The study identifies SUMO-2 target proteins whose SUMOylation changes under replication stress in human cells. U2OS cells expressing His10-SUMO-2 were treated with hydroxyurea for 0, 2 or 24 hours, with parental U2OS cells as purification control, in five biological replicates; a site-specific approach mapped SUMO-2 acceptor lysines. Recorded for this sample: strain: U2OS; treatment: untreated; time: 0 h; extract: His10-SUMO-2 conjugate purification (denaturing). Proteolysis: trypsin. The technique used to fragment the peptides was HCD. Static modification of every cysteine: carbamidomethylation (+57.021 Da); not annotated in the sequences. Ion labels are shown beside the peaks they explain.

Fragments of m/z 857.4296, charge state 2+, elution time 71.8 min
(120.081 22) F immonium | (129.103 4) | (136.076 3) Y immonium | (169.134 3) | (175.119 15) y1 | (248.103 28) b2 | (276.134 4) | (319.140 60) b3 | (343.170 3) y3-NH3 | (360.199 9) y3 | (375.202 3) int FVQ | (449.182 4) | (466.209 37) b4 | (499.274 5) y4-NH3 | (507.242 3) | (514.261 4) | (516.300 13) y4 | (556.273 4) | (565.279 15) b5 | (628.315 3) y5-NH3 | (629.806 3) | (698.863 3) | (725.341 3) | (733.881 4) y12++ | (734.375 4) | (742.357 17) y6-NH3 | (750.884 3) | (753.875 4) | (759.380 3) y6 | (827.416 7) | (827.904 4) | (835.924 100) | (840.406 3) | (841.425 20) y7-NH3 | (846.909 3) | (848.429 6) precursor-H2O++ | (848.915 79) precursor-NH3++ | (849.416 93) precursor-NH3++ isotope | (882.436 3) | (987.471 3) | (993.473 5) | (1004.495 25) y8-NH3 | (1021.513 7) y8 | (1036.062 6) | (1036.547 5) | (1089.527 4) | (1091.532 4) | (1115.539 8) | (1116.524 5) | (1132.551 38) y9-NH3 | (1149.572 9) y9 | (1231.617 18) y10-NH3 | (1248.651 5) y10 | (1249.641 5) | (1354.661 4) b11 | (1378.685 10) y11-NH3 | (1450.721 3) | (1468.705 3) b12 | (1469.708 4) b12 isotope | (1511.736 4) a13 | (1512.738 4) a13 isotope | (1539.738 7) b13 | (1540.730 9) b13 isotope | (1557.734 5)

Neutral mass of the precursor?
Multiplying (m/z − 1.00728) by 2 gives a neutral mass of 1712.845 Da.

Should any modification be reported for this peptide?
The answer is yes: carbamylation on the N-terminus.

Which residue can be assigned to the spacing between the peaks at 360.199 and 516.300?
Gap: 156.101 | Match: arginine (R) | Residue mass: 156.101

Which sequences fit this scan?
(carb)-GFAFVQYVNERNAR
Probability correct: 0.99